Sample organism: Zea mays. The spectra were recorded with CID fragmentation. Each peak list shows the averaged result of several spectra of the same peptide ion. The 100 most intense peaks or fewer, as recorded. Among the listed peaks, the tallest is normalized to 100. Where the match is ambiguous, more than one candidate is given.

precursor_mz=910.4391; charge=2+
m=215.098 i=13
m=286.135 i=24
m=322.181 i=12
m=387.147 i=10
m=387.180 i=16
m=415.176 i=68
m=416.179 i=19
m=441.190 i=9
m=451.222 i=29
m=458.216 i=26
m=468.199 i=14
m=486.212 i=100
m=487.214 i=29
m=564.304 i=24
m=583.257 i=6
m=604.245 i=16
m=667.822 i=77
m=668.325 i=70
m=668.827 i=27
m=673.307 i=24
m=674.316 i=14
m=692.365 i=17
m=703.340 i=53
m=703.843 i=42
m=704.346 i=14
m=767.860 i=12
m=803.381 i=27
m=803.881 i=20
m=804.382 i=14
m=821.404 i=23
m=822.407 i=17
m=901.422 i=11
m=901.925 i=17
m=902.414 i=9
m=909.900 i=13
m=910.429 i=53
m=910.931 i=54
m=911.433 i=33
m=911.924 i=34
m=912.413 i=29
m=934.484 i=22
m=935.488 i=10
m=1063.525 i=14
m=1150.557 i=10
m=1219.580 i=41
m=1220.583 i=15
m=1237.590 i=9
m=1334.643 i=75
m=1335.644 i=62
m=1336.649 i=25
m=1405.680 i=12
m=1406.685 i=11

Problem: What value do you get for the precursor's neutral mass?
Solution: 1818.864 Da, which is the difference m/z − 1.00728 multiplied by 2.

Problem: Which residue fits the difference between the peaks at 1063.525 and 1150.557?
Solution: The peaks are 87.032 apart, matching serine (S) with residue mass 87.032.

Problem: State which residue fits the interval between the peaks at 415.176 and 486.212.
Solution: The gap amounts to 71.036; the matching residue is alanine (A) at residue mass 71.037.

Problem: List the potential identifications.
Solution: DVAEAPSSEIEQIEFR
Confidence: 0.99

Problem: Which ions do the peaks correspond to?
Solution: b(2) 215.098, b(3) 286.135, y(2) 322.181, a(4) 387.180, b(4) 415.176, b(4) 13C 416.179, y(3) 451.222, a(5) 458.216, b(5)-H2O 468.199, b(5) 486.212, b(5) 13C 487.214, y(4) 564.304, b(6) 583.257, y(11) 2+ 667.822, y(11) 2+ 13C 668.325, y(11) 2+ 13C2 668.827, y(5) 692.365, y(12) 2+ 703.340, y(12) 2+ 13C 703.843, y(12) 2+ 13C2 704.346, y(13) 2+ 767.860, y(14) 2+ 803.381, y(14) 2+ 13C 803.881, y(14) 2+ 13C2 804.382, y(6) 821.404, y(6) 13C 822.407, precursor-H2O 2+ 901.422, precursor-H2O 2+ 13C 901.925, precursor-H2O 2+ 13C2 902.414, precursor 2+ 910.429, precursor 2+ 13C 910.931, precursor 2+ 13C2 911.433, precursor 2+ 13C3 911.924, y(7) 934.484, y(7) 13C 935.488, y(8) 1063.525, y(9) 1150.557, y(10)-H2O 1219.580, y(10)-H2O 13C 1220.583, y(10) 1237.590, y(11) 1334.643, y(11) 13C 1335.644, y(11) 13C2 1336.649, y(12) 1405.680, y(12) 13C 1406.685

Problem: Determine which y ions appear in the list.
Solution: y2, y3, y4, y5, y6, y7, y8, y9, y10, y11, y12, y13 and y14.

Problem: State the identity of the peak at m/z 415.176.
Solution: The annotation at m/z 415.176 is b(4), which stands for the first 4 residues (DVAE), charge 1+.